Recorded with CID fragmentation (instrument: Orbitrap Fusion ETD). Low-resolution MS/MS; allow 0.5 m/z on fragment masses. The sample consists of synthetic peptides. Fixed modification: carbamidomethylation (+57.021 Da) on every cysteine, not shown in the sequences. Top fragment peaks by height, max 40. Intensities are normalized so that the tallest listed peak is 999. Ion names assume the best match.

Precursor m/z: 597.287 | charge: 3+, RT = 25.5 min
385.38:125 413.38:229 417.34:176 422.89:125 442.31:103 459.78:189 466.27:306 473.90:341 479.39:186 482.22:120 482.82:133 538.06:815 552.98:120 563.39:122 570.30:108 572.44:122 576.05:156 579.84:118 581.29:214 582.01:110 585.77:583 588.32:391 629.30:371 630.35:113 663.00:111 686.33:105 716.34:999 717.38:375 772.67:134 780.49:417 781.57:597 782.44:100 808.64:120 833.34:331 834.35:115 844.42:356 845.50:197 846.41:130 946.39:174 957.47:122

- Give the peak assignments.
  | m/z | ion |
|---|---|
| 466.27 | y3+ |
| 629.30 | y4+ |
| 716.34 | y5+ |
| 844.42 | y6+ |
| 422.89 | y6++ |
| 957.47 | y7+ |
| 479.39 | y7++ |
| 552.98 | y8++ |
| 588.32 | y9++ |
| 781.57 | y12++ |
| 686.33 | b6+ |
| 833.34 | b7+ |
| 417.34 | b7++ |
| 946.39 | b8+ |
| 473.90 | b8++ |
| 538.06 | b9++ |
| 581.29 | b10++ |
| 663.00 | b11++ |
| 808.64 | b13++ |
| 572.44 | b10-H2O++ |
| 630.35 | y4+ M+1 |
| 834.35 | b7+ M+1 |
| 845.50 | y6+ M+1 |

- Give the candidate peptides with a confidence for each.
  VEKEEAM[Oxidation]IQSYYQR [0.99]